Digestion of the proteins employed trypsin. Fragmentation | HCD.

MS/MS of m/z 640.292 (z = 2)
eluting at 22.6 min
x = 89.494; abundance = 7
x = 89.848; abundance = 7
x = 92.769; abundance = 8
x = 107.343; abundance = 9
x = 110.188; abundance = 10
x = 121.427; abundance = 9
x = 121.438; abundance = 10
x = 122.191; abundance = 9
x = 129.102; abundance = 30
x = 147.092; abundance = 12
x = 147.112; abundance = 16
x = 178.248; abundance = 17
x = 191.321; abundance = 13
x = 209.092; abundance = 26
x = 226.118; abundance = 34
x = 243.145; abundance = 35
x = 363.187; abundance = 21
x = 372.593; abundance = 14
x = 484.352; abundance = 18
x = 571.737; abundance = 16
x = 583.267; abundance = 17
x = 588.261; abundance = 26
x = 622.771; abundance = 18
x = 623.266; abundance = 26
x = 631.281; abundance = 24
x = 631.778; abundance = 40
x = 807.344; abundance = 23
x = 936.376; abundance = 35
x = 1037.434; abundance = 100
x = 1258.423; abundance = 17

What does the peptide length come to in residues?
11 residues.

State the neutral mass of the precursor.
1278.569 Da, the result of (m/z minus 1.00728) times 2.

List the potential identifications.
#1 NKTENNSESEK (99%)

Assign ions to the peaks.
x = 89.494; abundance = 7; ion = ?
x = 89.848; abundance = 7; ion = ?
x = 92.769; abundance = 8; ion = ?
x = 107.343; abundance = 9; ion = ?
x = 110.188; abundance = 10; ion = ?
x = 121.427; abundance = 9; ion = ?
x = 121.438; abundance = 10; ion = ?
x = 122.191; abundance = 9; ion = ?
x = 129.102; abundance = 30; ion = y1-H2O+
x = 147.092; abundance = 12; ion = ?
x = 147.112; abundance = 16; ion = y1+
x = 178.248; abundance = 17; ion = ?
x = 191.321; abundance = 13; ion = ?
x = 209.092; abundance = 26; ion = ?
x = 226.118; abundance = 34; ion = b2-NH3+
x = 243.145; abundance = 35; ion = b2+
x = 363.187; abundance = 21; ion = y3+
x = 372.593; abundance = 14; ion = ?
x = 484.352; abundance = 18; ion = ?
x = 571.737; abundance = 16; ion = ?
x = 583.267; abundance = 17; ion = y10++
x = 588.261; abundance = 26; ion = ?
x = 622.771; abundance = 18; ion = ?
x = 623.266; abundance = 26; ion = ?
x = 631.281; abundance = 24; ion = p-H2O++
x = 631.778; abundance = 40; ion = p-NH3++
x = 807.344; abundance = 23; ion = y7+
x = 936.376; abundance = 35; ion = y8+
x = 1037.434; abundance = 100; ion = y9+
x = 1258.423; abundance = 17; ion = ?

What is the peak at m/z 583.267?
The signal at m/z 583.267 corresponds to y10++, namely the last 10 residues (KTENNSESEK), charge 2+.

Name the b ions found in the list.
b2.